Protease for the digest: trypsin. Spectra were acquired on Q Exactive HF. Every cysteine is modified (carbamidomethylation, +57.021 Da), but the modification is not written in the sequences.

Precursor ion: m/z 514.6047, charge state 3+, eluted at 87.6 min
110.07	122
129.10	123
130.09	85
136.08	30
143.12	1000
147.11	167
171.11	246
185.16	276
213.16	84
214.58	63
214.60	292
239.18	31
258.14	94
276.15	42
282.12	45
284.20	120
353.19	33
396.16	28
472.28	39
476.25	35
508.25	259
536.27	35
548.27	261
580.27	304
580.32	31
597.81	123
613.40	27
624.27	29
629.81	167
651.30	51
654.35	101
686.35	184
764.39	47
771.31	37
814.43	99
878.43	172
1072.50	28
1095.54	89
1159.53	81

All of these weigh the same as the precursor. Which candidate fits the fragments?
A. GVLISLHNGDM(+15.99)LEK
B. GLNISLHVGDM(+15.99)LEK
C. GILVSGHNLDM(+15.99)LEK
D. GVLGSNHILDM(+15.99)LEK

GILVSGHNLDM(+15.99)LEK, listed as C. Per candidate, the matched b and y ions number 7 for A, 6 for B, 14 for C and 5 for D.

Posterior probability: 99%
Peaks accounted for:
147.11  y1
276.15  y2
536.27  y4
651.30  y5
764.39  y6
878.43  y7
508.25  y8^2+
1072.50  y9
1159.53  y10
580.27  y10^2+
629.81  y11^2+
686.35  y12^2+
171.11  b2
284.20  b3
129.10  y1-18
130.09  y1-17
258.14  y2-18
472.28  y4-64
814.43  y7-64
476.25  y8-64^2+
1095.54  y10-64
548.27  y10-64^2+
597.81  y11-64^2+
654.35  y12-64^2+
143.12  a2
185.16  int LV-28
213.16  int LV
282.12  int SGH
396.16  int SGHN
110.07  immonium H